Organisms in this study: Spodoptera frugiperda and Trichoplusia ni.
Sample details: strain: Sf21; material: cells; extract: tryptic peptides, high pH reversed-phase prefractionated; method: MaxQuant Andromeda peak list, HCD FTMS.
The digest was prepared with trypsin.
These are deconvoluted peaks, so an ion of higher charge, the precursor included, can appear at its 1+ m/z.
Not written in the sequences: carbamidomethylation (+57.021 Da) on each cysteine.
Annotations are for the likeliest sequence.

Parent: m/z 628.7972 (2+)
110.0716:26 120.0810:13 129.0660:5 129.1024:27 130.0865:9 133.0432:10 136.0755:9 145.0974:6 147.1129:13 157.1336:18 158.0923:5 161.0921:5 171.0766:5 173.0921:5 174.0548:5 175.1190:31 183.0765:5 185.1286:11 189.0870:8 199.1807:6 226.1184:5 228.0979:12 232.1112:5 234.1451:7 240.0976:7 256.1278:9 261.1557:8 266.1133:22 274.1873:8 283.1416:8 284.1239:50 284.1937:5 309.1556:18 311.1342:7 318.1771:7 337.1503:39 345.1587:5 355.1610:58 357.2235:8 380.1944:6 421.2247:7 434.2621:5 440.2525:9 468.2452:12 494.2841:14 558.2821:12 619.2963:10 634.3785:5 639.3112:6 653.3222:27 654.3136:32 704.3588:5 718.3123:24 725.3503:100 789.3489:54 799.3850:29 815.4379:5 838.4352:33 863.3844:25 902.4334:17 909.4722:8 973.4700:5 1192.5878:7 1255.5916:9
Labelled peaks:
175.12  y1
274.19  y2
421.22  y3
558.28  y4
718.31  y5
789.35  y6
902.43  y7
973.47  y8
183.08  b2
284.12  b3
355.16  b4
468.25  b5
158.09  y1-NH3
357.22  y3-CH4SO
494.28  y4-CH4SO
654.31  y5-CH4SO
725.35  y6-CH4SO
838.44  y7-CH4SO
909.47  y8-CH4SO
266.11  b3-H2O
337.15  b4-H2O
256.13  a3
440.25  a5
345.16  internal-IAC
110.07  immonium H
133.04  immonium C(cam)
Call: (-17.03)-QATAIACHM(+15.99)VR
How sure: 0.99
Other candidates: none
Modifications: cyclisation to pyroglutamate on the N-terminus and oxidation on M9 | Formula: C51H85N17O16S2 | Theoretical neutral mass: 1255.5802 Da | Error: -0.3 ppm | Bond coverage: 9 of 10 | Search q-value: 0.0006 | Protein: ATP-dependent zinc metalloprotease YME1L (LOC118279743, A0A9R0E2W7) | Position in protein: 637-647 | Taxon: Spodoptera frugiperda | Neutral mass: 1255.580 Da